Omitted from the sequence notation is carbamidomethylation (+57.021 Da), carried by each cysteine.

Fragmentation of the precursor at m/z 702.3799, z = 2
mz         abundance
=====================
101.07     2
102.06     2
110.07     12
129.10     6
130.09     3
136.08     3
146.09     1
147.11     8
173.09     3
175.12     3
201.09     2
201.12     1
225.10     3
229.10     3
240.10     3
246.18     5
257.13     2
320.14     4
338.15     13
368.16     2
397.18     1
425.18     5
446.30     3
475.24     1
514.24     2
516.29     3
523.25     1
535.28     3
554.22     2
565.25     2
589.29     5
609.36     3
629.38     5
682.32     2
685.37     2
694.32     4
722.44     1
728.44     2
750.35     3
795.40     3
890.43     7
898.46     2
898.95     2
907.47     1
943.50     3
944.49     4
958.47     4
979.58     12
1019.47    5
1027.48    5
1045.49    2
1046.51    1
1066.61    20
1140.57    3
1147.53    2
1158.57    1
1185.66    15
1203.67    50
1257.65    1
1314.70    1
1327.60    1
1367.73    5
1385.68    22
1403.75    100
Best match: AEHSGTVLYSLVK
Confidence in the match: confident
Modified residues: none; Chemical formula: C63H102N16O20; Calculated monoisotopic mass: 1402.7456 Da; Precursor error: -0.3 ppm; Share of listed intensity explained: 73%; Taxon: Homo sapiens; Residues the ladder does not order: A1-E2, G5-V7
Labelled peaks:
147.11,y1
246.18,y2
446.30,y4
609.36,y5
722.44,y6
979.58,y9
1066.61,y10
1203.67,y11
201.09,b2
338.15,b3
425.18,b4
682.32,b7
795.40,b8
1045.49,b10
523.25,b10(2+)
1158.57,b11
1257.65,b12
129.10,y1-H2O
130.09,y1-NH3
1185.66,y11-H2O
1314.70,y12-H2O
320.14,b3-H2O
1027.48,b10-H2O
514.24,b10-H2O(2+)
1140.57,b11-H2O
173.09,a2
397.18,a4
1403.75,prec
201.12,int. TV
225.10,int. HS
102.06,immonium E
110.07,immonium H
136.08,immonium Y

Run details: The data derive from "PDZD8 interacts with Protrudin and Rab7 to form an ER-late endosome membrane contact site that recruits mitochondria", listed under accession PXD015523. Sampled organism(s): Homo sapiens. The sample: strain: HCT116; material: cells; treatment: DSP crosslinking; extract: immunoprecipitation, on-bead tryptic digest. Protein digestion was performed with trypsin. What were the spectra measured on? Q Exactive Plus. Multiply charged fragments may be listed at their singly charged m/z, since the data were charge-deconvoluted.